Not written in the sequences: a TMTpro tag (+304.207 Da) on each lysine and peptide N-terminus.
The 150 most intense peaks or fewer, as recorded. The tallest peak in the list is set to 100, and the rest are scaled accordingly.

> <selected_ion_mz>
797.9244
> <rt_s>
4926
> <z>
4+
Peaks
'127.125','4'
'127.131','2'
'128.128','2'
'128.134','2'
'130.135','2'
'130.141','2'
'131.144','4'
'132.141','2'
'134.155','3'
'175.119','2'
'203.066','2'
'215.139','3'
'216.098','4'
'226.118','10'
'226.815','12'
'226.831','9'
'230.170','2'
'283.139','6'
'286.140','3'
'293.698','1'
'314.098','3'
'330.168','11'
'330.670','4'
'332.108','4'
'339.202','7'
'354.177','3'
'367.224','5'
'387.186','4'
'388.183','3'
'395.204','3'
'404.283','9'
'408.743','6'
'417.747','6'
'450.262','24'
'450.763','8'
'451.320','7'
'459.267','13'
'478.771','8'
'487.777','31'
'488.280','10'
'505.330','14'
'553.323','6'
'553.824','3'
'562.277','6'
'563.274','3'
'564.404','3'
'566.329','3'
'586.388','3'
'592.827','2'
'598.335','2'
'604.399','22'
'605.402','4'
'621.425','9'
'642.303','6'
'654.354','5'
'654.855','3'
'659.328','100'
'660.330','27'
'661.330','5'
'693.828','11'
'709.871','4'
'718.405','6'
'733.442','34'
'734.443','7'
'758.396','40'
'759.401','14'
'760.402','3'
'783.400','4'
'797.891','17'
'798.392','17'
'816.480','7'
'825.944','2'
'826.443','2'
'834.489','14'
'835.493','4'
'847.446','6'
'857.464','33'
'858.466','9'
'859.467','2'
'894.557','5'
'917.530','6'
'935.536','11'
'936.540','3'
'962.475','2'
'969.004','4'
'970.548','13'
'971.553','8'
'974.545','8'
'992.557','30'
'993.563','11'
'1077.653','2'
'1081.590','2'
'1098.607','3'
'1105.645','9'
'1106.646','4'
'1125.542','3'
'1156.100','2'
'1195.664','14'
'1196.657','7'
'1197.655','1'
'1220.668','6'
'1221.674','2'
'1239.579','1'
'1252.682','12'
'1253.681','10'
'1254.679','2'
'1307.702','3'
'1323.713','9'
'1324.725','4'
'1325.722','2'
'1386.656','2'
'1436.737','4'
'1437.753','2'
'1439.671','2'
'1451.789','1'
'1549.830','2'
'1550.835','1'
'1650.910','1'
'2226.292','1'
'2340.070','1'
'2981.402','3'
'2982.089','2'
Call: VTVETTGIDSEITSQAGPQLVVPAMNAR
Match probability: 99%
Mods: only the fixed ones | Molecular formula: C130[13C]7H231N35[15N]2O47S | Explained intensity: 70% | Bond coverage: 23 of 27 | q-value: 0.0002 | Measured neutral mass: 3187.668 Da
Interpreted peaks: y1+ 175.119; y5+ 562.277; y6+ 659.328; y6++ 330.168; y7+ 758.396; y8+ 857.464; y9+ 970.548; y10+ 1098.607; y11+ 1195.664; y11++ 598.335; y12+ 1252.682; y13+ 1323.713; y14+ 1451.789; b1+ 404.283; b2+ 505.330; b3+ 604.399; b4+ 733.442; b5+ 834.489; b6+ 935.536; b7+ 992.557; b8+ 1105.645; b9+ 1220.668; b10+ 1307.702; b11+ 1436.737; b12+ 1549.830; y6-NH3+ 642.303; y10-NH3+ 1081.590; b3-H2O+ 586.388; b5-H2O+ 816.480; b6-H2O+ 917.530; b7-H2O+ 974.545; a8+ 1077.653; DS internal 203.066; IT internal 215.139; SQ internal 216.098; PQ internal 226.118; GPQ internal 283.139; GID internal 286.140; DSE-H2O internal 314.098; DSE internal 332.108; PQL internal 339.202; QAGP internal 354.177; TGID internal 387.186; TSQA internal 388.183; reporter ion 127.125; reporter ion 127.131; reporter ion 128.128; reporter ion 128.134; reporter ion 130.135; reporter ion 130.141; reporter ion 131.144; reporter ion 132.141; reporter ion 134.155; y6++ iso1 330.670; b3+ iso1 605.402; y6+ iso1 660.330; y6+ iso2 661.330; b4+ iso1 734.443; y7+ iso1 759.401; y7+ iso2 760.402; b5+ iso1 835.493; y8+ iso1 858.466; y8+ iso2 859.467; b6+ iso1 936.540; y9+ iso1 971.553; b7+ iso1 993.563; b8+ iso1 1106.646; y11+ iso1 1196.657; y11+ iso2 1197.655; b9+ iso1 1221.674; y12+ iso1 1253.681; y12+ iso2 1254.679; y13+ iso1 1324.725; y13+ iso2 1325.722; b11+ iso1 1437.753; b12+ iso1 1550.835

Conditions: The proteins were cleaved with trypsin. The instrument in this experiment was Orbitrap Fusion Lumos.